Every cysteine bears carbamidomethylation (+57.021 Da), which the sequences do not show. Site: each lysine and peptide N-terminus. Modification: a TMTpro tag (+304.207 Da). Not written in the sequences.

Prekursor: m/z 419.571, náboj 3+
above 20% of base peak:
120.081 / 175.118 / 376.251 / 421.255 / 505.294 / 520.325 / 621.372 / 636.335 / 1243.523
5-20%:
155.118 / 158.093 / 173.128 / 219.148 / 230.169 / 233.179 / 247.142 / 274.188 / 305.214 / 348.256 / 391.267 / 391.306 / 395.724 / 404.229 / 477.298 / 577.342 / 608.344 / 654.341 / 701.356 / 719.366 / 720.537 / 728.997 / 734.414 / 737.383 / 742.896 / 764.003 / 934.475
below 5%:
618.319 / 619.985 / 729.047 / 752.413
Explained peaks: 175.118 -> y1, 274.188 -> y2, 421.255 -> y3, 520.325 -> y4, 621.372 -> y5, 752.413 -> y6, 376.251 -> b1, 505.294 -> b2, 636.335 -> b3, 737.383 -> b4, 158.093 -> y1-NH3, 404.229 -> y3-NH3, 618.319 -> b3-H2O, 719.366 -> b4-H2O, 348.256 -> a1, 477.298 -> a2, 608.344 -> a3, 219.148 -> int VF-CO, 247.142 -> int VF, 120.081 -> immonium F, 305.214 -> intact tag
Putative peptide: AEMTVFVR
Reliability: very strong
Modified residues: only the fixed ones
Share of listed intensity explained: 76%
Bond coverage: 7 of 7
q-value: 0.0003
Measured neutral mass: 1255.691 Da
Order taken from the database: none

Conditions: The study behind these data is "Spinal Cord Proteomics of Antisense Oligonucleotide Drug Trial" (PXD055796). organism=Homo sapiens. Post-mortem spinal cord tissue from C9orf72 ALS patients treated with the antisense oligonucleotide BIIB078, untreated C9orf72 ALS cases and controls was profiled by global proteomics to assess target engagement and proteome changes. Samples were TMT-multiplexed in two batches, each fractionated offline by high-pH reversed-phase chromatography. Sample conditions: run type: fraction series; material: spinal cord tissue; extract: high-pH reversed-phase peptide fraction; fraction: 87. The protein sample was treated with trypsin for digestion. Fragment spectra were generated by HCD and measured on Orbitrap Astral.